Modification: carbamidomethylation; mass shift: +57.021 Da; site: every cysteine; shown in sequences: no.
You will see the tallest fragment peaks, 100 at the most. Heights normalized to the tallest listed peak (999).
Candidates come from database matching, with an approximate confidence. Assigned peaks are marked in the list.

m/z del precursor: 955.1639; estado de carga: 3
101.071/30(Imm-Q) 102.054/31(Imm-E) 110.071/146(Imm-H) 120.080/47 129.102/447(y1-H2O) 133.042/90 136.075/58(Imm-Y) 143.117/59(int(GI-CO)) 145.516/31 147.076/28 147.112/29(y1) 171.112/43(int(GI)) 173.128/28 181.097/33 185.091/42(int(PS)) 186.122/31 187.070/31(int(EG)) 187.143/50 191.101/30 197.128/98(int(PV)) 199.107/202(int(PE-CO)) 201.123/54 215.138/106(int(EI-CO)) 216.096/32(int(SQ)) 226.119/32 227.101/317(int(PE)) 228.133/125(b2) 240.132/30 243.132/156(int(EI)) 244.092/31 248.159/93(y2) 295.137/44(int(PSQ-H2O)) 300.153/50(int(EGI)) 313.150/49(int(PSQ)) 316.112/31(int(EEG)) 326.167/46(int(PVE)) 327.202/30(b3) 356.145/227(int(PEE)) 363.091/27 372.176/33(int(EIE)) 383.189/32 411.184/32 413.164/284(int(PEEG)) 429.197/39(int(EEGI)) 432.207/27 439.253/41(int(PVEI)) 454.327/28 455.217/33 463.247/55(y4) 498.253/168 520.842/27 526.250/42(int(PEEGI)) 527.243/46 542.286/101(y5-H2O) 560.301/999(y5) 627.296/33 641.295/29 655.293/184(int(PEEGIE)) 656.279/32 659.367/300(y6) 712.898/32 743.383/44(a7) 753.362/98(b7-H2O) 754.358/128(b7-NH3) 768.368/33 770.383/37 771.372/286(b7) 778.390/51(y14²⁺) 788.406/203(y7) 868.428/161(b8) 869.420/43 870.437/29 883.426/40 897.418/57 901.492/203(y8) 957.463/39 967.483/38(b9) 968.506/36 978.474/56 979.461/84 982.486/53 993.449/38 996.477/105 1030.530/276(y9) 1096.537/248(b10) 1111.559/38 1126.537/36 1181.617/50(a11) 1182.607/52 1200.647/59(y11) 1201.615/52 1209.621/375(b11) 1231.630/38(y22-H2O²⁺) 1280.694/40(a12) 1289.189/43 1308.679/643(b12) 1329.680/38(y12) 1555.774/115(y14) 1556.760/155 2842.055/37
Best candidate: LNVGYSHPVEIVPEEGIEIEVPSQTK
Posterior probability: 99%
Mods: none; Calculated mass: 2862.4651 Da; Precursor mass error: +1.7 ppm; Matched intensity: 78%; Cleavages seen: 18 of 25; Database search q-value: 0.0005; Source protein: Large ribosomal subunit protein uL6 (rplF, P46898); Species: Bacillus subtilis; Measured neutral mass: 2862.470 Da; Peptide ends: one end was not made by the enzyme

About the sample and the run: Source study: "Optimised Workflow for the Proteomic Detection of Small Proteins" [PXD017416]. The biological source of the sample is Bacillus subtilis subsp. subtilis str. 168. Sample conditions: strain: 168 trp+; material: cells (intracellular proteins); extract: Lys-C digest; method: Q Exactive, HCD. Tandem mass spectra were obtained by HCD.